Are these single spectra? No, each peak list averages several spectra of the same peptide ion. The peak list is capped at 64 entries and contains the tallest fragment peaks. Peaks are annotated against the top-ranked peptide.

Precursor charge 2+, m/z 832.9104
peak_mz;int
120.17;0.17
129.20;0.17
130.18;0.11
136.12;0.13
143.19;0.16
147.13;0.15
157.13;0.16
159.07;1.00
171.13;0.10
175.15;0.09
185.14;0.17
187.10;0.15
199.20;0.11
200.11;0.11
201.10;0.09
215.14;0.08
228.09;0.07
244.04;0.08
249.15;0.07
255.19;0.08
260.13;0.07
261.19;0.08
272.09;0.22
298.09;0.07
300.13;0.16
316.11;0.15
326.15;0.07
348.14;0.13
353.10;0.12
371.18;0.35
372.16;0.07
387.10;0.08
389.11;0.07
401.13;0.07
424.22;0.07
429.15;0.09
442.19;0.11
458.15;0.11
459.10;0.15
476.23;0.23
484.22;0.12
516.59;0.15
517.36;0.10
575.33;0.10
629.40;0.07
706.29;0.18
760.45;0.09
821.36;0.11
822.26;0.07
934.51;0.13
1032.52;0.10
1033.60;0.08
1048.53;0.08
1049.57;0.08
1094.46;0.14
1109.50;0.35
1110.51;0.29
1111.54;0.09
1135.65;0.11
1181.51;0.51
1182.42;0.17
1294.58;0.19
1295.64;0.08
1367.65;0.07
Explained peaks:
| m/z | ion |
|---|---|
| 147.13 | y1 |
| 261.19 | y2 |
| 348.14 | y3 |
| 476.23 | y4 |
| 575.33 | y5 |
| 706.29 | y6 |
| 821.36 | y7 |
| 934.51 | y8 |
| 1094.46 | y9 |
| 1181.51 | y10 |
| 1294.58 | y11 |
| 185.14 | b2 |
| 371.18 | b3 |
| 484.22 | b4 |
| 244.04 | y2-NH3 |
| 458.15 | y4-H2O |
| 353.10 | b3-H2O |
| 157.13 | a2 |
| 159.07 | Imm-W |
| 372.16 | b3 isotope |
| 822.26 | y7 isotope |
| 1182.42 | y10 isotope |
| 1295.64 | y11 isotope |
Potential peptides:
1. ALWLSC[+57.0215]LDMVQSNK (0.99)
PTMs: carbamidomethylation on C6
Elemental formula: C72H117N19O22S2
Calculated mass: 1663.8062 Da
Intensity explained: 49%
Stretches of unproven order: A1-L2

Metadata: The sample analysed here came from Zea mays. Acquired with HCD fragmentation. Fragment masses are of low resolution, good to about 0.5 m/z.